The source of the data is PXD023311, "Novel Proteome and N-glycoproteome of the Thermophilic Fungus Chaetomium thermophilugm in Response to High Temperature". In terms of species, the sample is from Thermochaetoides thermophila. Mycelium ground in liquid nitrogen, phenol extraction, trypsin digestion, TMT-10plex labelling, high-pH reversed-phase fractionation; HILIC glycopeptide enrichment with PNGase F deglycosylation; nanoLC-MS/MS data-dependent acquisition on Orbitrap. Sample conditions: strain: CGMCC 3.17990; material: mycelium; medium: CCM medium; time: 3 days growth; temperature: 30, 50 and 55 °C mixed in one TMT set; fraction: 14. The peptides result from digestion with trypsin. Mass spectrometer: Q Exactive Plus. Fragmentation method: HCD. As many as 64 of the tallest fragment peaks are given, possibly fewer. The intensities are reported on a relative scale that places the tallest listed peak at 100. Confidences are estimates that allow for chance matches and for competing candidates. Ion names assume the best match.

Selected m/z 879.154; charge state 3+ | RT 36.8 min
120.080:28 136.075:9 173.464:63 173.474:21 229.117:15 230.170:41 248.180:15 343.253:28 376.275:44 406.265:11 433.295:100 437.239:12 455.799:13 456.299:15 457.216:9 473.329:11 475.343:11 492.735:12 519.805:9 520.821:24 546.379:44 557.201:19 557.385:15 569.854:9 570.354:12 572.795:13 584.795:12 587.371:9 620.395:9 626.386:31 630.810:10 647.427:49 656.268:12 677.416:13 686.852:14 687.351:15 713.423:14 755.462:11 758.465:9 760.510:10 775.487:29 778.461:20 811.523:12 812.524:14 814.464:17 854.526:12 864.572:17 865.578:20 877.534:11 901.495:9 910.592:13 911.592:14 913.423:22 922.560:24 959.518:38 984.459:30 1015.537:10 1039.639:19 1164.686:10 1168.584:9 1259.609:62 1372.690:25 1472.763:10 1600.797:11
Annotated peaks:
m/z 376.275: y1+ +K(tmt)
m/z 433.295: y2+ +G
m/z 546.379: y3+ +I
m/z 647.427: y4+ +T
m/z 775.487: y5+ +Q
m/z 922.560: y6+ +F
m/z 1164.686: y8+ +EL
m/z 343.253: b1+ +(tmt)-L
m/z 626.386: b3+ +PW
m/z 713.423: b4+ +S
m/z 814.464: b5+ +T
m/z 901.495: b6+ +S
m/z 1015.537: b7+ +N
m/z 1259.609: b9+ +ED
m/z 1372.690: b10+ +L
m/z 1600.797: b12+ +VE
m/z 758.465: y5-NH3+
m/z 229.117: int DL
m/z 120.080: imm. F
m/z 230.170: tag ion
Peptide: (tmt)-LPWSTSNEDLVELFQTIGK(tmt)
Conf.: highly likely
Modifications: a TMT 6/10/11-plex tag on the N-terminus and a TMT 6/10/11-plex tag on K19
Intensity explained: 47%
Species: Chaetomium thermophilum
Specificity: one end was not made by the enzyme
Residues whose order the peaks leave open: P2-W3, E8-D9